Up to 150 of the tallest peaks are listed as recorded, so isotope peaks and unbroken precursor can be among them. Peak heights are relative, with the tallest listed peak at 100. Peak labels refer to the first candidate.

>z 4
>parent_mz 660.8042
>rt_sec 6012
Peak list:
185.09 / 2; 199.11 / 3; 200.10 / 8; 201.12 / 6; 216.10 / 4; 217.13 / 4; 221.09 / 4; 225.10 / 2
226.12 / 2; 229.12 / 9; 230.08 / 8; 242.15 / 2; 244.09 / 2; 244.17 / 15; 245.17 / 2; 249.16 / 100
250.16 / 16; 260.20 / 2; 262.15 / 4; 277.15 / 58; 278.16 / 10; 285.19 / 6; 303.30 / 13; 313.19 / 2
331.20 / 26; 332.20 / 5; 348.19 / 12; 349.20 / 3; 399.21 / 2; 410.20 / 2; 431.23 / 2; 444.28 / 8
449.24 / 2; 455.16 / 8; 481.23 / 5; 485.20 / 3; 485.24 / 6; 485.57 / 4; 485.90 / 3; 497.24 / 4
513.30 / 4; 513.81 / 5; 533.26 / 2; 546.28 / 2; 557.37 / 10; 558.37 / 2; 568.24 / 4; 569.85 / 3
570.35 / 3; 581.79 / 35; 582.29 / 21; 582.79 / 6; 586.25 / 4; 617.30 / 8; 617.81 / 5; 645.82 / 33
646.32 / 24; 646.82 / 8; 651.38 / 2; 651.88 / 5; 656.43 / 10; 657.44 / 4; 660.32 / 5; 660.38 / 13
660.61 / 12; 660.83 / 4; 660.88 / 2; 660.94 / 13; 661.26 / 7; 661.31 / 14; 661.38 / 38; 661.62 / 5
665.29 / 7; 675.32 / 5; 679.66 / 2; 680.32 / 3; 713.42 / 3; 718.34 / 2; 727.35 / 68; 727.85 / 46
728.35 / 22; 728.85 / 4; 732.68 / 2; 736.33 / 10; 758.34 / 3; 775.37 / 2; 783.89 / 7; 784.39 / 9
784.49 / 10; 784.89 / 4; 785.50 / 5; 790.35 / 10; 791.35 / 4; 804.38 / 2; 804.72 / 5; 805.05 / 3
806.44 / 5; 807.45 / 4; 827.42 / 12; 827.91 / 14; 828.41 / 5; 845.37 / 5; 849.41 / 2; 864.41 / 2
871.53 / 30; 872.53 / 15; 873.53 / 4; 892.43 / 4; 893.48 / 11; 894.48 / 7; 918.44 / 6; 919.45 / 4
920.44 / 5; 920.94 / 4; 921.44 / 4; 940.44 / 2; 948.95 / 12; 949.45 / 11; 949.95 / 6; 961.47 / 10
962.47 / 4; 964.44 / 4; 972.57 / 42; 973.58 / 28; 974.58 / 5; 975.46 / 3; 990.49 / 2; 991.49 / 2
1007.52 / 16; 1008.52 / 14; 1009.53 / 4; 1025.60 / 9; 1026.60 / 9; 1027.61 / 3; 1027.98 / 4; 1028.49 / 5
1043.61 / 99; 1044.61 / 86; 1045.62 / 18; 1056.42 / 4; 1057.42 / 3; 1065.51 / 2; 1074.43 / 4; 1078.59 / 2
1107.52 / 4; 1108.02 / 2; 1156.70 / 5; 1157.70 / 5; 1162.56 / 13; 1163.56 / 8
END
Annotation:
262.15 → y2 +SR
399.21 → y3 +H
546.28 → y4 +F
675.32 → y5 +E
790.35 → y6 +D
918.44 → y7 +K
1065.51 → y8 +F
533.26 → y8²⁺
1162.56 → y9 +P
581.79 → y9²⁺
617.30 → y10²⁺ +A
645.82 → y11²⁺ +G
727.35 → y12²⁺ +Y
485.24 → y12³⁺
783.89 → y13²⁺ +I
920.44 → y16²⁺ +GES
948.95 → y17²⁺ +G
1027.98 → y19²⁺ +GT
804.38 → y23³⁺
230.08 → b3 +GGD
485.20 → b6 +PTG
586.25 → b7 +T
1074.43 → b13
718.34 → y12-H2O²⁺
775.37 → y13-NH3²⁺
940.44 → y17-NH3²⁺
1056.42 → b13-H2O
216.10 → GTG internal
226.12 → GAP internal
244.09 → GGE internal
485.57 → y12³⁺ M+1
485.90 → y12³⁺ M+2
582.29 → y9²⁺ M+1
582.79 → y9²⁺ M+2
617.81 → y10²⁺ M+1
646.32 → y11²⁺ M+1
646.82 → y11²⁺ M+2
727.85 → y12²⁺ M+1
728.35 → y12²⁺ M+2
728.85 → y12²⁺ M+3
784.39 → y13²⁺ M+1
784.89 → y13²⁺ M+2
791.35 → y6 M+1
804.72 → y23³⁺ M+1
805.05 → y23³⁺ M+2
919.45 → y7 M+1
920.94 → y16²⁺ M+1
921.44 → y16²⁺ M+2
949.45 → y17²⁺ M+1
949.95 → y17²⁺ M+2
1028.49 → y19²⁺ M+1
1057.42 → b13-H2O M+1
1163.56 → y9 M+1
Proposed sequence: GGDPTGTGTGGESIYGAPFKDEFHSR
P(correct): 99%
Alternatives: nothing close
Mods: none | Elemental formula: C114H166N32O41 | Calculated monoisotopic mass: 2639.1888 Da | Mass error: -0.4 ppm | Explained intensity: 31% | Protein: Spliceosome-associated protein CWC27 homolog (Cwc27, Q3TKY6) | Organism: Mus musculus

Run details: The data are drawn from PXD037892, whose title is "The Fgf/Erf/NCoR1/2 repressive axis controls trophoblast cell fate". Source organism: Mus musculus. Digestion of the proteins employed trypsin. The fragmentation method was HCD.